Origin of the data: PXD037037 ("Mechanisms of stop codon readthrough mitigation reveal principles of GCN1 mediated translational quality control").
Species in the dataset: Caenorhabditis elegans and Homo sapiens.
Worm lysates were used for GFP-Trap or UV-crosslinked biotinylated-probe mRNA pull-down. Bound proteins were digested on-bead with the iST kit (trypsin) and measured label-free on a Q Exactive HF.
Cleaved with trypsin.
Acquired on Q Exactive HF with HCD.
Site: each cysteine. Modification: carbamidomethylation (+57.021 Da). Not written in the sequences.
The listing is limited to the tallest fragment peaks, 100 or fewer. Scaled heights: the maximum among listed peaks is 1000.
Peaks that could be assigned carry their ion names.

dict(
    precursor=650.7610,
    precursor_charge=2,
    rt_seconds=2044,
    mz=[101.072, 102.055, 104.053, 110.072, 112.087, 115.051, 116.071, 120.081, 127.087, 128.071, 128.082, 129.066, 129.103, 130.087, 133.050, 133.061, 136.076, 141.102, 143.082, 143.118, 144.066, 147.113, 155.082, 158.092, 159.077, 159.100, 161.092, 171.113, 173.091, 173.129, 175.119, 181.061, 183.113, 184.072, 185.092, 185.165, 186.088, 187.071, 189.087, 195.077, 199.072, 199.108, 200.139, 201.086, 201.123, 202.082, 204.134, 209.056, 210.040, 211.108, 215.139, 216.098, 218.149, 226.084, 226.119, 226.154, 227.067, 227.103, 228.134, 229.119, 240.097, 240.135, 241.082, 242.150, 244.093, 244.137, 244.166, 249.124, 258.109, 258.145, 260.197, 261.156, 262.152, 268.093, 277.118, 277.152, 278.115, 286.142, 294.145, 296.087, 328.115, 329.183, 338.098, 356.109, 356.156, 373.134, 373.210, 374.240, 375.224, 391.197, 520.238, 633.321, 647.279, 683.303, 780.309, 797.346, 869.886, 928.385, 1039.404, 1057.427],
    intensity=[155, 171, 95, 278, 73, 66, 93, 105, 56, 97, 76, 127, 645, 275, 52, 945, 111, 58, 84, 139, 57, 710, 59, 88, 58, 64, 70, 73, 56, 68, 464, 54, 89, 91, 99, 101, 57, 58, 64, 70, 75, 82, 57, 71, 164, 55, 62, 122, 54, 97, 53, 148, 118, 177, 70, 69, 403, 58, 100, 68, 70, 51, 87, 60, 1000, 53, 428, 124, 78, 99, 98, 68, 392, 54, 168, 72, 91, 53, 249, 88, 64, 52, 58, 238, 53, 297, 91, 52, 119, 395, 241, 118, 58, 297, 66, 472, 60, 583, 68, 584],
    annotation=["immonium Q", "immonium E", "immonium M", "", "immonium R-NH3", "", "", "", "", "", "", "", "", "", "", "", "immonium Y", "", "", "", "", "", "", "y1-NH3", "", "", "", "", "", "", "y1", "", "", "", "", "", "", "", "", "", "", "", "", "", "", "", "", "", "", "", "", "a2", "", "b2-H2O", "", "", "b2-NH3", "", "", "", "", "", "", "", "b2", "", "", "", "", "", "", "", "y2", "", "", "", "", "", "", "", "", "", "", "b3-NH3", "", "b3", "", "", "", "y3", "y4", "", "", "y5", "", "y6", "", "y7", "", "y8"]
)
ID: DQEMNYEESR
Estimated confidence: 99%
Alternative assignments: none found
PTMs: none | Elemental formula: C51H77N15O23S | Calculated mass: 1299.5037 Da | Mass error: +2.8 ppm | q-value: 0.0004 | Protein match: Vitellogenin-6 (vit-6, P18948) | Observed mass: 1299.507 Da | Residues the ladder does not order: D1-Q2